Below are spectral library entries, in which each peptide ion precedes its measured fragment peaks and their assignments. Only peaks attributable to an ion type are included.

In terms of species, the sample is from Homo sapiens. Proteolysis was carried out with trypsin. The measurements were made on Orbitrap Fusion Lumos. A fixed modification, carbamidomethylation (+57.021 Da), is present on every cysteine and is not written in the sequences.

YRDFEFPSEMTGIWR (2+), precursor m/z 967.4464
158.093 | 6.69 (y1-NH3); 159.091 | 21.34 (Imm-W);
175.118 | 50.70 (y1); 303.145 | 46.29 (b2-NH3);
320.172 | 21.03 (b2); 344.172 | 32.27 (y2-NH3);
361.200 | 11.33 (y2); 418.172 | 25.85 (b3-NH3);
435.197 | 36.47 (b3); 531.302 | 11.13 (y4);
632.351 | 8.59 (y5); 683.316 | 15.28 (a5);
694.291 | 12.23 (b5-NH3); 711.309 | 51.67 (b5);
763.393 | 26.16 (y6); 830.388 | 9.98 (a6);
841.354 | 11.26 (b6-NH3); 858.376 | 29.77 (b6);
958.440 | 10.01 (p-H2O++); 958.944 | 32.82 (p-NH3++);
979.463 | 7.05 (y8); 1042.465 | 6.99 (b8);
1059.491 | 8.84 (y9-NH3); 1076.520 | 100.00 (y9);
1143.506 | 10.40 (a9); 1171.511 | 28.28 (b9);
1206.571 | 7.91 (y10-NH3); 1223.585 | 65.39 (y10);
1352.629 | 15.03 (y11); 1460.616 | 22.29 (b12);
1499.700 | 29.84 (y12); 1500.692 | 35.16 (y12 isotope);
1545.702 | 19.77 (a13); 1546.709 | 20.41 (a13 isotope);
1573.694 | 19.22 (b13); 1614.726 | 28.38 (y13);
1615.730 | 32.27 (y13 isotope)
Confidence: very high

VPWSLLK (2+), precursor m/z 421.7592
129.102 | 27.34 (y1-H2O); 130.086 | 18.03 (y1-NH3);
147.112 | 39.87 (y1); 159.091 | 9.03 (Imm-W);
169.133 | 15.71 (a2); 197.127 | 9.36 (b2);
260.197 | 9.17 (y2); 371.172 | 13.31 (int(PWS));
372.226 | 100.00 (y6++); 460.312 | 26.25 (y4);
484.257 | 17.09 (int(PWSL)); 597.336 | 7.28 (int(PWSLL));
628.387 | 6.83 (y5-H2O); 646.391 | 44.43 (y5);
743.441 | 43.26 (y6)
Confidence: very high